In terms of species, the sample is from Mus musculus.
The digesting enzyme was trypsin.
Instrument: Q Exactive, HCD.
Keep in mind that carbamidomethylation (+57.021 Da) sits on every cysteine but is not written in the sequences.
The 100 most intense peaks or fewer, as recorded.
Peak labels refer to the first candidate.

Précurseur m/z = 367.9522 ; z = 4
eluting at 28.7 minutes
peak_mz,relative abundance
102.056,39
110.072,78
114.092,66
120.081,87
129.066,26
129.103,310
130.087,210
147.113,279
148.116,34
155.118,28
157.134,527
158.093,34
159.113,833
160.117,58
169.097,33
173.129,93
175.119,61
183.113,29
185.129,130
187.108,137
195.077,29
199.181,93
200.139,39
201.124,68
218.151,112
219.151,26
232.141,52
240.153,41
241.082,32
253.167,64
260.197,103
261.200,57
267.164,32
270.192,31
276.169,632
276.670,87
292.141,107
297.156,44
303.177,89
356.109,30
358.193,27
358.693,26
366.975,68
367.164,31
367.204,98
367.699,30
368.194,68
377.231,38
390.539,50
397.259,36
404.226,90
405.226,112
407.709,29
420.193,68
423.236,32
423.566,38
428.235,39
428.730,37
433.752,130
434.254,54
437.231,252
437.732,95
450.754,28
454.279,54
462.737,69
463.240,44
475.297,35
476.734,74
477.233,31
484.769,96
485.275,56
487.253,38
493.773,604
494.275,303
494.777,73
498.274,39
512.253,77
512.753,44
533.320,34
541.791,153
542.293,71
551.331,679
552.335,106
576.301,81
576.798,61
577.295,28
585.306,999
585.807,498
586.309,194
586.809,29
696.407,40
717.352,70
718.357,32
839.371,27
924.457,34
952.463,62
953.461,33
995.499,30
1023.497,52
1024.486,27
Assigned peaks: 147.113: y1 +K | 218.151: y2 +A | 433.752: y8++ | 498.274: y9++ +Q[Deamidated] | 541.791: y10++ +S | 585.306: y11++ +S | 390.539: y11+++ | 423.566: y12+++ +V | 201.124: b2 +LS | 129.103: y1-H2O | 130.087: y1-NH3 | 200.139: y2-H2O | 576.301: y11-H2O++ | 183.113: b2-H2O | 173.129: a2 | 110.072: immonium H | 148.116: y1 iso1 | 434.254: y8++ iso1 | 542.293: y10++ iso1 | 576.798: y11-H2O++ iso1 | 577.295: y11-H2O++ iso2 | 585.807: y11++ iso1 | 586.309: y11++ iso2 | 586.809: y11++ iso3
Proposed peptide: LSVSSQ[Deamidated]HRGQGIAK (high, 95%)
Chemical formula: C61H105N21O21; Calculated monoisotopic mass: 1467.7794 Da; Explained intensity: 33%; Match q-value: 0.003; Residues whose order the peaks leave open: L1-S2, H7-I12